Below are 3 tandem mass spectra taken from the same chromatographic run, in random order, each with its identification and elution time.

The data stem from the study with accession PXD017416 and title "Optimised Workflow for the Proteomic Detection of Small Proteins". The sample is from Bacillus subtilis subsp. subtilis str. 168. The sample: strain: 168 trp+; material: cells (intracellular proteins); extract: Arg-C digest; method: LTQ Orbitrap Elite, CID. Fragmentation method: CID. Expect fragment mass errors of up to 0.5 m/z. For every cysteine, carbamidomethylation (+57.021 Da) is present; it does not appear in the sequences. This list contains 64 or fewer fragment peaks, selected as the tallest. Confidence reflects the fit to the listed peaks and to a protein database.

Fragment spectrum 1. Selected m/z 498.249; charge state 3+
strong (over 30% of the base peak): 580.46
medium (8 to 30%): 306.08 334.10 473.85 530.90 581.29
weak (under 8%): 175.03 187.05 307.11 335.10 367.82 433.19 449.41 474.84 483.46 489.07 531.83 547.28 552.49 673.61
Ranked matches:
1. FWVNPDCGLKTR	very high
Ion assignments:
- 175.03: y1+
- 306.08: a2+
- 334.10: b2+
- 367.82: y6++
- 433.19: b3+
- 473.85: y8++
- 530.90: y9++
- 547.28: b4+
- 580.46: y10++
- 673.61: y11++
tR = 31.2 min

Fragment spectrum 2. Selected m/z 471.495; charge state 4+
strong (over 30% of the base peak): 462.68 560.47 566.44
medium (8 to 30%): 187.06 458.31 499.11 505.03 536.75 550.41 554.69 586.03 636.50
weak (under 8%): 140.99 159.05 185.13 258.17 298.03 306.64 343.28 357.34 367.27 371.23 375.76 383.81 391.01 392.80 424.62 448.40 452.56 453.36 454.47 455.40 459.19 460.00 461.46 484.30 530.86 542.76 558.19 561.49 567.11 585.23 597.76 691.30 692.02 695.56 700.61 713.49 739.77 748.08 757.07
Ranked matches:
1. GEALIQTAYGEMKSEKK	very high
Ion assignments:
- 159.05: a2+
- 187.06: b2+
- 371.23: b4+
- 375.76: y6++
- 383.81: b8-H2O++
- 484.30: b5+
- 499.11: y13-H2O+++
- 505.03: y13+++
- 536.75: y14-H2O+++
- 542.76: y14+++
- 550.41: y9++
- 560.47: y15-H2O+++
- 566.44: y15+++
- 586.03: y10++
- 636.50: y11++
- 700.61: y12++
- 748.08: y13-H2O++
- 757.07: y13++
tR = 25.6 min

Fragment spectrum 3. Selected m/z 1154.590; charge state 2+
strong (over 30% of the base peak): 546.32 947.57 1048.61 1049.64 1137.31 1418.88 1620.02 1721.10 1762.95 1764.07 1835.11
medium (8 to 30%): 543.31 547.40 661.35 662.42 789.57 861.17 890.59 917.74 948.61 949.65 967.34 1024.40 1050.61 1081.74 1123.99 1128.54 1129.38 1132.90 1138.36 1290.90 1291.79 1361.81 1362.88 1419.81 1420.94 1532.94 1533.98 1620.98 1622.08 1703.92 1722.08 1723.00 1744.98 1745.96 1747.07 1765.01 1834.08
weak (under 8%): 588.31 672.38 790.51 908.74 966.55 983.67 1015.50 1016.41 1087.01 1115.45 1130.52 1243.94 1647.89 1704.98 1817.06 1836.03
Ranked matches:
1. FNNVLTSNGAEITGTKDWGKR	very high
Ion assignments:
- 546.32: y4+
- 547.40: y4+ iso1
- 588.31: b5+
- 661.35: y5+
- 662.42: y5+ iso1
- 672.38: b6-NH3+
- 789.57: y6+
- 790.51: y6+ iso1
- 861.17: y16++
- 890.59: b8+ or y7+
- 908.74: y17-H2O++
- 917.74: y17++
- 947.57: y8+ or b9+
- 967.34: y18++
- 1024.40: y19++
- 1048.61: y9+
- 1049.64: y9+ iso1
- 1243.94: b12-NH3+
- 1290.90: y11+
- 1291.79: y11+ iso1
- 1361.81: y12+ or b13+
- 1418.88: y13+
- 1419.81: y13+ iso1
- 1532.94: y14+
- 1533.98: y14+ iso1
- 1620.02: y15+
- 1620.98: y15+ iso1
- 1647.89: b16+
- 1703.92: y16-NH3+
- 1704.98: y16-NH3+ iso1
- 1721.10: y16+
- 1722.08: y16+ iso1
- 1744.98: b17-H2O+
- 1745.96: b17-NH3+
- 1747.07: b17-NH3+ iso1
- 1762.95: b17+
- 1764.07: b17+ iso1
- 1817.06: y17-NH3+
- 1834.08: y17+
tR = 30.9 min